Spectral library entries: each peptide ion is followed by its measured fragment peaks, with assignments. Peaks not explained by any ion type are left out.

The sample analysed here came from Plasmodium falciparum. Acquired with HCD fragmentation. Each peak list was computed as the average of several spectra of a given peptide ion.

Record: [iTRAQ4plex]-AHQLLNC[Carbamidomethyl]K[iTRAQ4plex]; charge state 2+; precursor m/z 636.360
(110.071,29%) "Imm-H" / (145.108,17%) "tag ion" / (291.214,44%) "y1" / (353.205,15%) "b2" / (451.245,56%) "y2" / (481.263,63%) "b3" /
(528.790,58%) "y7++" / (548.261,16%) "y3-NH3" / (565.288,100%) "y3" / (594.347,50%) "b4" / (627.847,45%) "precursor-NH3++" / (678.372,92%) "y4" /
(707.431,19%) "b5" / (791.456,93%) "y5" / (902.489,27%) "y6-NH3" / (919.515,41%) "y6"
Confidence: 99%